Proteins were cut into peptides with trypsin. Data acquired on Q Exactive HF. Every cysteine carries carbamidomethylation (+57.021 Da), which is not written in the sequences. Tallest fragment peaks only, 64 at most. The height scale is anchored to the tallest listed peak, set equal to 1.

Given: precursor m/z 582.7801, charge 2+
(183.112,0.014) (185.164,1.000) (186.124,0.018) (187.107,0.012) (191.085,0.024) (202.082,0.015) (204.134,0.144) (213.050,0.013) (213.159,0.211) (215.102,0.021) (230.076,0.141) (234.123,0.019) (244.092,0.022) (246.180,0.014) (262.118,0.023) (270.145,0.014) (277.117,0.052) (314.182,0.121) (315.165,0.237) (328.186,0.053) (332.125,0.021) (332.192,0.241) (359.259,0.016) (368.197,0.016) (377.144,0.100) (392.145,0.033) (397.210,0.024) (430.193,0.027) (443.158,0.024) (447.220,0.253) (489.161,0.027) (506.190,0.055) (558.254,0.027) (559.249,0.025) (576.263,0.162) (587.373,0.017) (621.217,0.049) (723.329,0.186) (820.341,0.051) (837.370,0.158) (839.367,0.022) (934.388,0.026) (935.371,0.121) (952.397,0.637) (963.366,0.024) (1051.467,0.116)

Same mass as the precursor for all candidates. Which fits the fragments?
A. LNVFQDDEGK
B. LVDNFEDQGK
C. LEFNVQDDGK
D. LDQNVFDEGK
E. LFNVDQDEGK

Chosen: B (LVDNFEDQGK). Matched b and y ions per candidate: 2 for A, 10 for B, 2 for C, 2 for D and 3 for E.

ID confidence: 0.99
What each peak is: 185.164: a2 | 952.397: y8 | 447.220: y4 | 332.192: y3 | 315.165: y3-NH3 | 213.159: b2 | 723.329: y6 | 576.263: y5 | 837.370: y7 | 204.134: y2 | 230.076: internal-DN | 314.182: y3-H2O | 935.371: y8-NH3 | 1051.467: y9 | 377.144: internal-DNF | 506.190: internal-DNFE | 328.186: b3 | 277.117: internal-FE | 820.341: y7-NH3 | 392.145: internal-FED | 430.193: y4-NH3 | 558.254: y5-H2O | 934.388: y8-H2O | 262.118: internal-NF | 244.092: internal-DQ | 215.102: internal-VD | 234.123: internal-NF-CO | 186.124: y2-H2O | 202.082: internal-DN-CO | 187.107: y2-NH3